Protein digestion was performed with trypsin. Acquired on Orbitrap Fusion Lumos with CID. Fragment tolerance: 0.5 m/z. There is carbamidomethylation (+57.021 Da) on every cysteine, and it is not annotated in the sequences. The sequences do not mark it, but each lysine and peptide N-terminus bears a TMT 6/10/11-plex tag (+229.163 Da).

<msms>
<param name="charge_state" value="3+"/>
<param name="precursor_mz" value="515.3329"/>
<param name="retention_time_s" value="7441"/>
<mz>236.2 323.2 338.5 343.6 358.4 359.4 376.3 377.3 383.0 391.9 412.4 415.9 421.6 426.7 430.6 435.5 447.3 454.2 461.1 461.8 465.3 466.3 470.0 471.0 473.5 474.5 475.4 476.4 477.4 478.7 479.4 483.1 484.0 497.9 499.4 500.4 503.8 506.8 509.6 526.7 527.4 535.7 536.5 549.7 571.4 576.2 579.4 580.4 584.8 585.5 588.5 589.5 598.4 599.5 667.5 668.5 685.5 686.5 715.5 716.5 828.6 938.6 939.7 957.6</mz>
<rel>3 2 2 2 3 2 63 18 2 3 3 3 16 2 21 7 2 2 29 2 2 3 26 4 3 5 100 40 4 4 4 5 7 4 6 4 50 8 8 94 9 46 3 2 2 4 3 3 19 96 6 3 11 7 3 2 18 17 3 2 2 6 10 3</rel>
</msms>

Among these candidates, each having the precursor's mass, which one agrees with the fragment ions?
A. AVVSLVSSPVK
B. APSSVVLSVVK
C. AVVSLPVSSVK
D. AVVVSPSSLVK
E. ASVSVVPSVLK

Answer: D, AVVVSPSSLVK. Matched b and y ions: 4 for A, 2 for B, 4 for C, 9 for D and 4 for E.

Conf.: 99%
Fragment annotation: y1-H2O = 358.4, y1 = 376.3, y1 iso1 = 377.3, b6++ = 391.9, y6++ = 430.6, b8-H2O++ = 470.0, y2 = 475.4, y2 iso1 = 476.4, b3 = 499.4, parent-H2O+++ = 509.6, b9-H2O++ = 526.7, b9++ = 535.7, b10++ = 584.8, y3 = 588.5, b4 = 598.4, b5-H2O = 667.5, b5 = 685.5, b8-H2O = 938.6